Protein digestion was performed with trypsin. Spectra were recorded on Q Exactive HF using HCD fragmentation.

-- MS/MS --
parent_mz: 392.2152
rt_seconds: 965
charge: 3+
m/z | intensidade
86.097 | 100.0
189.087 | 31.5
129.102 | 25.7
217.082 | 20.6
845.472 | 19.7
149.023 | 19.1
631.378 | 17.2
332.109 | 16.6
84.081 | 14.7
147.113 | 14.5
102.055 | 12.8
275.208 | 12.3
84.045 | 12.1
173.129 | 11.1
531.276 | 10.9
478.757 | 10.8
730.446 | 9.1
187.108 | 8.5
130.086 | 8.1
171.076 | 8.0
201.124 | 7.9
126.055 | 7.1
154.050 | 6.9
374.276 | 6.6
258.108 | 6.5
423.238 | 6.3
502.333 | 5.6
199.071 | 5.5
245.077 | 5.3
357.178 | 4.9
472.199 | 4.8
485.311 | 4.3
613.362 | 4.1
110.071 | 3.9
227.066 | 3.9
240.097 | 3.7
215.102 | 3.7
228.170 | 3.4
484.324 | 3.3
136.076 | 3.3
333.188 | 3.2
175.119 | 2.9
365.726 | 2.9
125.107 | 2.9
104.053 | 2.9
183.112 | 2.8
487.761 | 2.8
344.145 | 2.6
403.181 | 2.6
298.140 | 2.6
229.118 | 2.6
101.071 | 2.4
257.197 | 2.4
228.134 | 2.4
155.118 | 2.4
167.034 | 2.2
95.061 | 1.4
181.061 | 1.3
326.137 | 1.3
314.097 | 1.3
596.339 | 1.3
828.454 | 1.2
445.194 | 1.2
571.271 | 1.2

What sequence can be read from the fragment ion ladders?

Taking the precursor at m/z 392.2152 with its charge of 3+, we get a neutral mass of 1173.624 Da.

Series: y; read from: C-terminus; start: water plus a proton (19.018):
y1 147.113: +128.095 = K
y2 275.208: +128.095 = K
y3 374.276: +99.068 = V
y4 502.333: +128.057 = Q
y5 631.378: +129.045 = E
y6 730.446: +99.068 = V
y7 845.472: +115.026 = D
Whole peptide (MH+) minus the last y ion: 329.16 = a stretch of undetermined residues

b series, read from the N-terminus, beginning at a proton (1.007):
b2 201.124: +200.117 = a gap, perhaps L/I + S, or T + V
b4 445.194: +244.070 = a gap, perhaps D + E, or M(+15.99) + P

The complement of y 845.472 lies 129.04 from b 201.124: E

Combined: <200.117>EDVEQVKK. These steps give only the mass of each gap.

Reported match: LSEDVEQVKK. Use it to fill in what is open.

- LS: calculated 200.116, observed 200.117
Its calculated mass is 1173.624 Da, and the precursor gives 1173.624.

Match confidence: 99%
Marked peaks: 84.045 immonium E-18; 84.081 immonium K-17; 86.097 immonium L/I; 101.071 immonium Q; 102.055 immonium E; 129.102 y1-18; 130.086 y1-17; 147.113 y1; 173.129 a2; 183.112 b2-18; 187.108 internal DV-28; 189.087 internal SE-28; 199.071 internal SE-18; 201.124 b2; 215.102 internal DV; 217.082 internal SE; 227.066 internal ED-18; 228.134 internal QV; 228.170 internal VK; 229.118 internal VE; 240.097 internal EQ-18; 245.077 internal ED; 257.197 y2-18; 258.108 internal EQ; 275.208 y2; 314.097 internal SED-18; 326.137 internal EDV-18; 332.109 internal SED; 344.145 internal EDV; 357.178 internal VEQ; 365.726 y6^2; 374.276 y3; 423.238 y7^2; 445.194 b4; 478.757 y8-18^2; 484.324 y4-18; 485.311 y4-17; 487.761 y8^2; 502.333 y4; 531.276 y9^2; 613.362 y5-18; 631.378 y5; 730.446 y6; 828.454 y7-17; 845.472 y7